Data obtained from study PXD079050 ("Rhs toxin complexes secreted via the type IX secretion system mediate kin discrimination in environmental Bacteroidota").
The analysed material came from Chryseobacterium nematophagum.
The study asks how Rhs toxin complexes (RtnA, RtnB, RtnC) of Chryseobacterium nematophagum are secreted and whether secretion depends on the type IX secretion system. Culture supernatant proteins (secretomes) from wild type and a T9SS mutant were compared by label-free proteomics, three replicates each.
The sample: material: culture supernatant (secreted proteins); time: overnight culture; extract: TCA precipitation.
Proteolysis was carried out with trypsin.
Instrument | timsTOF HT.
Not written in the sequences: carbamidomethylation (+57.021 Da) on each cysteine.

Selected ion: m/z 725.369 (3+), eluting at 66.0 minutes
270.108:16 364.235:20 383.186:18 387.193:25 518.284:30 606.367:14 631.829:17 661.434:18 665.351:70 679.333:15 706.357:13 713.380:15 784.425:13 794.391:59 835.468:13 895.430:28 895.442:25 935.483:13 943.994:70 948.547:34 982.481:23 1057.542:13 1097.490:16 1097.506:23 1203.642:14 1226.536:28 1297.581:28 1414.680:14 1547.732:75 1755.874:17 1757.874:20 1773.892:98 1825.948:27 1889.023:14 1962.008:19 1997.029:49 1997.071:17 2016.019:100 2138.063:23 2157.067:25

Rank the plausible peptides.
GTEIILHIAEDSTEFLEEK
Confidence: 0.99

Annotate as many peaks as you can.
b_3-H2O (270.108), internal ILH (364.235), b_4-H2O (383.186), y_3-H2O (387.193), y_4 (518.284), y_5 (665.351), y_18 3+ (706.357), y_6 (794.391), y_7 (895.442), y_16-NH3 2+ (935.483), y_16 2+ (943.994), b_9 (948.547), y_8 (982.481), y_9 (1097.506), y_10 (1226.536), y_11 (1297.581), y_13 (1547.732), y_15-H2O (1755.874), y_15 (1773.892), y_17 (2016.019)